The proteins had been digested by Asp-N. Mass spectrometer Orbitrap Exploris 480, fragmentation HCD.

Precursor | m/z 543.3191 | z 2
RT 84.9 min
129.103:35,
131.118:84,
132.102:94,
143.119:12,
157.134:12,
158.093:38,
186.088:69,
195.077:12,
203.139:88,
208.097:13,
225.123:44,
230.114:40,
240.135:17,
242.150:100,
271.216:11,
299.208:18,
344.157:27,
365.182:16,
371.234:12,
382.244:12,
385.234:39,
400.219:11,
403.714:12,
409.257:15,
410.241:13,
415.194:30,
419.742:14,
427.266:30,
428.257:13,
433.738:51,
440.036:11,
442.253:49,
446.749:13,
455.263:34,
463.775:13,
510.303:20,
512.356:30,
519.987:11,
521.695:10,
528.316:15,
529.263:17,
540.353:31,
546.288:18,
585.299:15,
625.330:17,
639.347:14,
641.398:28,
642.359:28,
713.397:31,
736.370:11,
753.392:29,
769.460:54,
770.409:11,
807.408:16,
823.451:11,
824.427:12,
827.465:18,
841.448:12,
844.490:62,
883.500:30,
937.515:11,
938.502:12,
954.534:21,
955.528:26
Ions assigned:
y1 132.102
int(NA-CO) 158.093
int(NA) 186.088
y2 203.139
b2-NH3 225.123
int(TQ) 230.114
b2 242.150
int(KGI) 299.208
int(TQN) 344.157
b7++ 385.234
int(GITQ) 400.219
b4-H2O 409.257
b4-NH3 410.241
int(TQNA) 415.194
b4 427.266
b8-NH3++ 433.738
b8++ 442.253
a5 512.356
y5-NH3 529.263
b5 540.353
y5 546.288
b6 641.398
b7 769.460
y8-NH3 827.465
y8 844.490
b8 883.500
b9-NH3 937.515
b9 954.534
y9-NH3 955.528
First choice: LQKGITQNAL
How sure: very high
Modified residues: none
Formula: C47H84N14O15
Calculated monoisotopic mass: 1084.6241 Da
Backbone bonds with an ion: 7 of 9
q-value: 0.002
Precursor neutral mass: 1084.624 Da